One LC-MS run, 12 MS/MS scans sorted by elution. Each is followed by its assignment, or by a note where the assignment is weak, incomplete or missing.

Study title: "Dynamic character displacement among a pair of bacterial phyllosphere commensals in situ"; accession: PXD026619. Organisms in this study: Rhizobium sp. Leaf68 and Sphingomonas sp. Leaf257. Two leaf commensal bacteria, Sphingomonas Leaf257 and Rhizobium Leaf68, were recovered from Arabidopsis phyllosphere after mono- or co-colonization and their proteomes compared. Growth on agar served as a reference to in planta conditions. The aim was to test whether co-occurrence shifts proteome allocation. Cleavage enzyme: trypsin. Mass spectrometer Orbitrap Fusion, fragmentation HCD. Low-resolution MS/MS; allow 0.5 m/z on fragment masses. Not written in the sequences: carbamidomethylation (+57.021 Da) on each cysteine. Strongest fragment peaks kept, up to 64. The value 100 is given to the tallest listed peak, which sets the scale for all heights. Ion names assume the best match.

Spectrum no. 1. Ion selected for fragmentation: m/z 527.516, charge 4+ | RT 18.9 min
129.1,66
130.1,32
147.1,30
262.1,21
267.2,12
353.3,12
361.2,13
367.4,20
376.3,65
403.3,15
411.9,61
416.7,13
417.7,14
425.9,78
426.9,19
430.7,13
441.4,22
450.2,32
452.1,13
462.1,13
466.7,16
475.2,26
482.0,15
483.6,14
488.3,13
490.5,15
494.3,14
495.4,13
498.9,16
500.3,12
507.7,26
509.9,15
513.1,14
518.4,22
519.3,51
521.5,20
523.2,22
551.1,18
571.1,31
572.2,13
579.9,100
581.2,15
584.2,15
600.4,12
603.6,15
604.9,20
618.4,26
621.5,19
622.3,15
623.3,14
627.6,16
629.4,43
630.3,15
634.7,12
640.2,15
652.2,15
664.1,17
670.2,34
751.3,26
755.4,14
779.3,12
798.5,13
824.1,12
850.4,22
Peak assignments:
y1-H2O: 129.1
y1: 147.1
y2: 262.1
y3: 361.2
b6++: 376.3
b7++: 425.9
y9++: 450.2
y4: 462.1
b8++: 475.2
b4: 494.3
y10++: 507.7
y5: 519.3
y12++: 579.9
b11++: 604.9
y6: 618.4
y13++: 629.4
y19+++: 670.2
b6: 751.3
y7: 755.4
b7: 850.4
Best hit: VKEHQEVVGSDGSHVGTVDK, probability 99%
Explained intensity: 49%
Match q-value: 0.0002

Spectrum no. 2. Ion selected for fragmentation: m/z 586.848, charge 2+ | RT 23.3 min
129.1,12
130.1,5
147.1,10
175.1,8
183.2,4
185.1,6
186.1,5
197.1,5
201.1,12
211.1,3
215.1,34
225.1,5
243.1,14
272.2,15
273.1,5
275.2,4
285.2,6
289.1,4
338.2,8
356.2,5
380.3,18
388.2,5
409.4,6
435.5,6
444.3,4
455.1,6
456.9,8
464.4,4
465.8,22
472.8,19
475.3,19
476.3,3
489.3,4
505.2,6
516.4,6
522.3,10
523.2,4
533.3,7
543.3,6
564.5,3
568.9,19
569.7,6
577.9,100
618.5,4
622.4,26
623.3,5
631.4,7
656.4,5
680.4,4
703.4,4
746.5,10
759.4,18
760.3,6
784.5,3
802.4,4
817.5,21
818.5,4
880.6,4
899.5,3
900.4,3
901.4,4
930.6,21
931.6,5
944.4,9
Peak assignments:
y1-H2O: 129.1
y1: 147.1
a2: 215.1
b2-H2O: 225.1
b2: 243.1
y2: 275.2
b3-H2O: 338.2
b3: 356.2
y3: 388.2
y8++: 465.8
y4: 516.4
y9++: 522.3
precursor-H2O++: 577.9
y5: 631.4
y6: 746.5
y7: 817.5
y7 13C: 818.5
y8: 930.6
y8 13C: 931.6
Best hit: EILADDKLKK, probability 99%
Explained intensity: 48%
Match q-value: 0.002
From protein: DM2 domain-containing protein (HKX05_07450, A0A147JBK9)

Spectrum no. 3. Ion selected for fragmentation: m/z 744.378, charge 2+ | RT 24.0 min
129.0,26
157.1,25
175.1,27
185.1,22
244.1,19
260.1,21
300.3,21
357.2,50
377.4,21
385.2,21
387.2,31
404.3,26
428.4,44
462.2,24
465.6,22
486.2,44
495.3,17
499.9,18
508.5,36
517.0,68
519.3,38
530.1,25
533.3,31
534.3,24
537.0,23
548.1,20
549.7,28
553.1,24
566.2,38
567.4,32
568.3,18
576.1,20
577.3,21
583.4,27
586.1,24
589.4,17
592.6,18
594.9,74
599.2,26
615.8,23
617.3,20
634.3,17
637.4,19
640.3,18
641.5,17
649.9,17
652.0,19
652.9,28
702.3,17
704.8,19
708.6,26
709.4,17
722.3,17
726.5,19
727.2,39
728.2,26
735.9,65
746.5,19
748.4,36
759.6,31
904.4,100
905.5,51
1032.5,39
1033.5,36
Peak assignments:
a2 or y1-H2O: 157.1
y1: 175.1
b2: 185.1
b3: 300.3
b4: 357.2
y3: 404.3
y9++: 517.0
y4: 519.3
y10++ or b6-H2O: 566.2
y11++: 594.9
y5-NH3: 617.3
y5: 634.3
b8-H2O: 722.3
y6: 748.4
y8: 904.4
y8 13C: 905.5
y9: 1032.5
Best hit: ALDGVKGVNDDQTR, probability 99%
Explained intensity: 36%
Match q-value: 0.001
From protein: Chaperonin GroEL (groL, A0ABU5LUD5)

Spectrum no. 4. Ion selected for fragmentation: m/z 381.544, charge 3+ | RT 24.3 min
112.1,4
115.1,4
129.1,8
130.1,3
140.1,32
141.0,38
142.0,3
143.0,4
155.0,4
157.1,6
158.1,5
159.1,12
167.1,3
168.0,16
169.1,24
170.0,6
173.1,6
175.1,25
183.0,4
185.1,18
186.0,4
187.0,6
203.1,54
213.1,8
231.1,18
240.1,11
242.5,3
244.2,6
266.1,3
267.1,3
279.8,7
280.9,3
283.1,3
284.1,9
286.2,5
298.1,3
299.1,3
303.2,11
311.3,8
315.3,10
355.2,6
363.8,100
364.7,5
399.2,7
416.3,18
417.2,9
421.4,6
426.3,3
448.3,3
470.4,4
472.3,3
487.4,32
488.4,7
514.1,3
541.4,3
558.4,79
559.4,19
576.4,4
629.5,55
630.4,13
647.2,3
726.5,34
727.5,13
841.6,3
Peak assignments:
y1: 175.1
a2: 203.1
b2-H2O: 213.1
b2: 231.1
y4++: 244.2
y5++: 279.8
b3-H2O or b6-H2O++: 284.1
y2-NH3: 286.2
y2: 303.2
y6++: 315.3
y7++: 363.8
y3: 416.3
y8++: 421.4
y4: 487.4
y4 13C: 488.4
y5-NH3: 541.4
y5: 558.4
y5 13C: 559.4
y6: 629.5
y6 13C: 630.4
y7: 726.5
y7 13C: 727.5
y8: 841.6
Best hit: TEADPAAALKR, probability 50%; else TEADPAAAIKR, probability 50%
Mass alone cannot separate the I and L versions.

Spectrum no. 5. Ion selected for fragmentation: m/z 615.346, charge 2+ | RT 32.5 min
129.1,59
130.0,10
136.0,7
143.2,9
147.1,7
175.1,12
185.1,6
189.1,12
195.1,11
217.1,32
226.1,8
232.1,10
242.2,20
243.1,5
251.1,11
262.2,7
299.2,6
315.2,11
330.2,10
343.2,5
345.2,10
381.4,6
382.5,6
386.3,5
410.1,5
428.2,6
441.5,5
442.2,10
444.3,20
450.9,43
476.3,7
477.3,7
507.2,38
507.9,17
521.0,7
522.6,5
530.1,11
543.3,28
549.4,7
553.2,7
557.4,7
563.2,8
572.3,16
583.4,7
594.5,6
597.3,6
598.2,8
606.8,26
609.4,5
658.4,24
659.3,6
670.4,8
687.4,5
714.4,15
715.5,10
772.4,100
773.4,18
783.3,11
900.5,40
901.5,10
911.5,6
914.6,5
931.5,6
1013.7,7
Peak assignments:
y1: 175.1
a2: 189.1
b2: 217.1
y2: 232.1
b3: 330.2
y3: 345.2
y4: 444.3
y8++: 450.9
y9++: 507.2
y5: 543.3
b5: 572.3
y6: 658.4
y6 13C: 659.3
b6-NH3: 670.4
b6: 687.4
y7: 772.4
y7 13C: 773.4
y8: 900.5
y8 13C: 901.5
y9: 1013.7
Best hit: SEIKNDVVLGR, probability 99%
Explained intensity: 52%
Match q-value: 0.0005
From protein: TonB-dependent receptor (NS258_10910, A0A147J7Z4)

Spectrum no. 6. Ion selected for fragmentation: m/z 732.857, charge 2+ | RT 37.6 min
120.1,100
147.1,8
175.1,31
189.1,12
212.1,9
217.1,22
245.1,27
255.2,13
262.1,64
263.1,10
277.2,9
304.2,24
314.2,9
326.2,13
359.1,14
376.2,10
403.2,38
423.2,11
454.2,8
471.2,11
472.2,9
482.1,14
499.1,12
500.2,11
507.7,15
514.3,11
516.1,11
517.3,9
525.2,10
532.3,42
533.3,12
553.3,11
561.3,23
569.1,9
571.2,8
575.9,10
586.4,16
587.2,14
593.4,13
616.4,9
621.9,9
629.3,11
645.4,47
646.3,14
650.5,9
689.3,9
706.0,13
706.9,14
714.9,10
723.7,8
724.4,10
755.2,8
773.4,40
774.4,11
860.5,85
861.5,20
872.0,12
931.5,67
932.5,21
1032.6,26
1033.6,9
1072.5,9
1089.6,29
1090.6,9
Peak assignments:
y1: 175.1
b2-NH3: 245.1
b2: 262.1
y2: 304.2
b3-NH3: 359.1
b3: 376.2
y3: 403.2
y4-H2O: 514.3
b5-H2O: 516.1
y4: 532.3
y4 13C: 533.3
y5: 645.4
y5 13C: 646.3
y6: 773.4
y6 13C: 774.4
y7: 860.5
y7 13C: 861.5
y8: 931.5
y8 13C: 932.5
y9: 1032.6
y9 13C: 1033.6
y10: 1089.6
y10 13C: 1090.6
Best hit: FNNGTASQLEVER, probability 99%
Explained intensity: 55%
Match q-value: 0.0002

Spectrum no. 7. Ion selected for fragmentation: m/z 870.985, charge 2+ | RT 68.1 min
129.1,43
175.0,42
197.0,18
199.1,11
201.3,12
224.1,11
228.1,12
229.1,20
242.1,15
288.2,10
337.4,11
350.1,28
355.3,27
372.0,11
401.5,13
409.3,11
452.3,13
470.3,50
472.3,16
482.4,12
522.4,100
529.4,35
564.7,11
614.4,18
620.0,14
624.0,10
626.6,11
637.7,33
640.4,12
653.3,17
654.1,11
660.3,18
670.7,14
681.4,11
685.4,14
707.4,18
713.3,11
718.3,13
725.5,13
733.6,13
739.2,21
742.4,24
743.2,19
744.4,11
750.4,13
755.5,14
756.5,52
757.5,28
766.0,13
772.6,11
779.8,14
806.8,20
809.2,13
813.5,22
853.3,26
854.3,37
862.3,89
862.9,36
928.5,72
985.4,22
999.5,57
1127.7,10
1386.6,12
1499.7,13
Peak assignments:
y1: 175.0
b2-H2O: 224.1
b2: 242.1
y2: 288.2
b3-H2O: 337.4
b3: 355.3
b4-H2O: 452.3
b4: 470.3
y4: 472.3
y5: 529.4
b6: 614.4
b7-NH3: 725.5
b7: 742.4
y15++: 750.4
y7: 756.5
y7 13C: 757.5
b8: 813.5
precursor-H2O++: 862.3
precursor-NH3++: 862.9
y9: 928.5
b10: 985.4
y10: 999.5
y11: 1127.7
y14: 1386.6
y15: 1499.7
Best hit: KLLDSGQAGDNIGALIR, probability 99%
Explained intensity: 50%
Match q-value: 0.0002
From protein: Elongation factor Tu (tuf, A0A147J9N6)

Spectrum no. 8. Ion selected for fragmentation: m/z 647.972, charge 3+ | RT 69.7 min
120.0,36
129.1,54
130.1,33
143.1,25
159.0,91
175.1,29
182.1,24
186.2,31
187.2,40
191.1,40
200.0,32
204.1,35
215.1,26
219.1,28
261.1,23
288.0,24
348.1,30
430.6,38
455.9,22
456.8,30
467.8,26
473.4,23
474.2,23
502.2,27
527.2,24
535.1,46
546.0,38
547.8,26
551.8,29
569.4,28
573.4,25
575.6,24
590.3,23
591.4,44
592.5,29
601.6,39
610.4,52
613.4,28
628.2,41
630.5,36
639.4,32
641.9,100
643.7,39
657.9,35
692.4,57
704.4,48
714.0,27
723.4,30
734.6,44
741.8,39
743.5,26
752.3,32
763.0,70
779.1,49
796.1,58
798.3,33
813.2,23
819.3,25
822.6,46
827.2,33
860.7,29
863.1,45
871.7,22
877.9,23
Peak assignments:
imm. F: 120.0
y1-H2O: 129.1
b2-H2O: 182.1
y2-H2O: 186.2
b2: 200.0
y2: 204.1
y9++: 474.2
y10++: 547.8
y11++: 591.4
y6 or b11++: 610.4
precursor-H2O+++: 641.9
y7: 723.4
y14++: 779.1
y15++: 822.6
y8: 860.7
Best hit: QAVSMEDSFSHIYGSVGK, probability 99%
Explained intensity: 27%
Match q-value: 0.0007

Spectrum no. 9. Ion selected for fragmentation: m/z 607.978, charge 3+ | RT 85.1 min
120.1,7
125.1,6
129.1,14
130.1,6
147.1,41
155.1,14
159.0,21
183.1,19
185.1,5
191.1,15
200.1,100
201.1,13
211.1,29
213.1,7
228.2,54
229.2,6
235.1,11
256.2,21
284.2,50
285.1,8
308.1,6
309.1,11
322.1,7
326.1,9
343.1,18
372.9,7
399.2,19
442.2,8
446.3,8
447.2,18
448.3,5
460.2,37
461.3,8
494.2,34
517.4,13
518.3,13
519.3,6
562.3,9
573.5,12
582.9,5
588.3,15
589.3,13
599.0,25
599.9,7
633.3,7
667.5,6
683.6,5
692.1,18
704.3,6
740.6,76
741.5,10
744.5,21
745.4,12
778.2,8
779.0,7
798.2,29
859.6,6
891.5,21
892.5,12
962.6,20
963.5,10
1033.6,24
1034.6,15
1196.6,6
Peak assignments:
imm. F: 120.1
y1-H2O: 129.1
y1: 147.1
imm. W: 159.0
a2: 200.1
b2-NH3: 211.1
b2: 228.2
b3-NH3: 326.1
b3: 343.1
y7++: 372.9
y4-H2O: 442.2
y8++: 446.3
y4: 460.2
y4 13C: 461.3
y13+++: 494.2
y10++: 517.4
y5: 588.3
y11++: 599.0
y12++: 692.1
y13++: 740.6
y7: 744.5
y7 13C: 745.4
y14++: 798.2
y8: 891.5
y8 13C: 892.5
y9: 962.6
y9 13C: 963.5
y10: 1033.6
y10 13C: 1034.6
y11: 1196.6
Best hit: NLDPWYAAFGVKPTDK, probability 99%
Explained intensity: 66%
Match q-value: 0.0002

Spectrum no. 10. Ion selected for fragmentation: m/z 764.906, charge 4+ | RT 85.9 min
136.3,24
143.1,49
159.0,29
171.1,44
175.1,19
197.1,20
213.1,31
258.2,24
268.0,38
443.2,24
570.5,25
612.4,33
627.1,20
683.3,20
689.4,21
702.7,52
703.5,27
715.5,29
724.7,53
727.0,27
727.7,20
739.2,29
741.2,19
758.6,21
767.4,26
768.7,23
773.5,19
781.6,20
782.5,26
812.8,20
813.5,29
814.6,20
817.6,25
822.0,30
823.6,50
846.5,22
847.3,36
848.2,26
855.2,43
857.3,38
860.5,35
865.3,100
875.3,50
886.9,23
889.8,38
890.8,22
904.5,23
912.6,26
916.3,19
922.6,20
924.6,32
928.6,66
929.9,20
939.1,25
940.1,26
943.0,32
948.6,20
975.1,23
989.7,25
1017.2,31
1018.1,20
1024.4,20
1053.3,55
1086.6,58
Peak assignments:
y1: 175.1
b2-H2O: 197.1
a3: 258.2
y16+++: 570.5
y7: 813.5
y16++: 855.2
y25+++: 857.3
b18-H2O++: 886.9
y8: 912.6
y27+++: 924.6
y19++: 1017.2
b11: 1024.4
Best hit: [+42.0106]-ATATTGTGIHAPVQPSEELGAIVGNEKLPR, probability 90%
Explained intensity: 17%
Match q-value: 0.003
From protein: DM2 domain-containing protein (HKX05_07450, A0A147JBK9)

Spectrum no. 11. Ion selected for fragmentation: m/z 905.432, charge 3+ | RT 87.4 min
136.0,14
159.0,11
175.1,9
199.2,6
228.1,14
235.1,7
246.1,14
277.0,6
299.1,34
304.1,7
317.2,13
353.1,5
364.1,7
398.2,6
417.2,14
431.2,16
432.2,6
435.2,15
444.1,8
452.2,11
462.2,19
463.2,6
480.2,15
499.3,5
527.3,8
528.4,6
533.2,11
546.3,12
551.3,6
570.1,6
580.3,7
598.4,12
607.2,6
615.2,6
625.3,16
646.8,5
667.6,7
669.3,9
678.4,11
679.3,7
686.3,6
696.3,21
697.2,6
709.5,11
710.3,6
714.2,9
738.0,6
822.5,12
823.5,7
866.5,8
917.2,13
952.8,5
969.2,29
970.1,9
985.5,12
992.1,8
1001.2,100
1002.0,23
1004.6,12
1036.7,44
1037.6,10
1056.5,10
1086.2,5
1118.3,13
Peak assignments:
imm. Y: 136.0
b2: 159.0
y1: 175.1
b3-H2O: 228.1
b3: 246.1
b4-H2O: 299.1
b4: 317.2
y3: 431.2
y3 13C: 432.2
a5: 452.2
b5-H2O: 462.2
b5-H2O 13C: 463.2
b5: 480.2
y4: 546.3
b6-H2O: 625.3
a7: 686.3
b7-H2O: 696.3
b7-H2O 13C: 697.2
y5: 709.5
y5 13C: 710.3
b7: 714.2
y12++: 738.0
y6: 822.5
y6 13C: 823.5
y15++: 866.5
y16++: 917.2
y17++: 952.8
y7: 985.5
y18-H2O++: 992.1
y18++: 1001.2
y19++: 1036.7
y8: 1056.5
y20++: 1118.3
Best hit: TGSAYYAPATSGIAM[+15.9949]AEAYLYDQKR, probability 99%
Explained intensity: 64%
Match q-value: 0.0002
From protein: Malate dehydrogenase (mdh, A0A7Y7QVV7)

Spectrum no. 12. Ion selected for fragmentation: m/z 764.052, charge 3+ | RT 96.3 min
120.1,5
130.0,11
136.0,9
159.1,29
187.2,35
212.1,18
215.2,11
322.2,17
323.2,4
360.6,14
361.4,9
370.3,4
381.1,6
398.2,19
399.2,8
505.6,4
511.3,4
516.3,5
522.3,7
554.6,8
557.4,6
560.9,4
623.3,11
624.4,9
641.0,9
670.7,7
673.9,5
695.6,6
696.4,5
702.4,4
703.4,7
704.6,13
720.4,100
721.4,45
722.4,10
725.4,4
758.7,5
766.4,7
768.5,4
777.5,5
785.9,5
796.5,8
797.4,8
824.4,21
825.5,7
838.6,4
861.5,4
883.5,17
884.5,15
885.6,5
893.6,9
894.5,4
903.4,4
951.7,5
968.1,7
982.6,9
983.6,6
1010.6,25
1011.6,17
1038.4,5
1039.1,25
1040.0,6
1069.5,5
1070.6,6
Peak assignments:
imm. F: 120.1
imm. Y: 136.0
imm. W: 159.1
a2: 187.2
b2: 215.2
y2: 322.2
y4: 522.3
b5: 557.4
y5: 623.3
y10++: 641.0
y6-H2O: 702.4
y6-NH3: 703.4
b12++: 704.6
y6: 720.4
y6 13C: 721.4
b13++: 785.9
b8: 824.4
y7: 883.5
b9: 1010.6
b9 13C: 1011.6
y8: 1069.5
Best hit: TLADRPGLWPNWYPTAEFR, probability 99%
Explained intensity: 55%
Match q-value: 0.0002